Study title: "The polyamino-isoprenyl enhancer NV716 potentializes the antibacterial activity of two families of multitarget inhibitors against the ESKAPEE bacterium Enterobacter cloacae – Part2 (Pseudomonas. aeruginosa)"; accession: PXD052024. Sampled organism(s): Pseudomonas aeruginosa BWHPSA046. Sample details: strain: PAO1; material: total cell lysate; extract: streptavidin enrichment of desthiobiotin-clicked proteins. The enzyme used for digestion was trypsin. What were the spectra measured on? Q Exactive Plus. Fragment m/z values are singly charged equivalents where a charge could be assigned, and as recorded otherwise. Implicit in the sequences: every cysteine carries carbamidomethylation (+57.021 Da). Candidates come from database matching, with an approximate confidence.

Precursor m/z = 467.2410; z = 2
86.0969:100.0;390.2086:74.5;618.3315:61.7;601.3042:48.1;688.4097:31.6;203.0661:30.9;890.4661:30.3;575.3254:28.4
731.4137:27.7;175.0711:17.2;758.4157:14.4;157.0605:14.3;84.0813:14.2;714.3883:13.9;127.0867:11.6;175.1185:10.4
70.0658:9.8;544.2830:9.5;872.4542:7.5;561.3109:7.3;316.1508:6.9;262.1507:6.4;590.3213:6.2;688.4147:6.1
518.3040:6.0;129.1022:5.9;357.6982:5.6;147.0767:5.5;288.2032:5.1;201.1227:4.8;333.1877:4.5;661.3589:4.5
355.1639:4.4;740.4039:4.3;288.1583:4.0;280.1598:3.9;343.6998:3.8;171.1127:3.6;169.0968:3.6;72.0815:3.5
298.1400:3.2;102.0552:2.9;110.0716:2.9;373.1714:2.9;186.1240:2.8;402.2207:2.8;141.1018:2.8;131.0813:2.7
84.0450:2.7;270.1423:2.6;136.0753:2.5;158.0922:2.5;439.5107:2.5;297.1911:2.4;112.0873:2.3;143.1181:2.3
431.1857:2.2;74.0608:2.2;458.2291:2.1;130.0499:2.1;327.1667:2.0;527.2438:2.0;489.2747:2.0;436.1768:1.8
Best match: SDLGK[Carbamyl]GASR
ID confidence: 90%
Lower-ranked matches: n/a
Modifications: carbamylation on K5; Formula: C36H64N14O15; Precursor error: -0.1 ppm; Protein: Large ribosomal subunit protein bL25 (rplY, Q9HVC4); Precursor neutral mass: 932.467 Da; Residues whose order the peaks leave open: S1-D2
Ion assignments:
86.10 → immonium L/I
390.21 → y4
618.33 → y6
203.07 → b2
731.41 → y7
175.07 → a2
714.39 → y7-NH3
175.12 → y1
561.31 → y5
316.15 → b3
262.15 → y2
357.70 → y7-NH3 2+
333.19 → y3
355.16 → b4-H2O
288.16 → a3
171.11 → internal-LG
298.14 → b3-H2O
373.17 → b4
158.09 → y1-NH3
112.09 → immonium R-NH3
143.12 → internal-LG-CO
527.24 → b5-NH3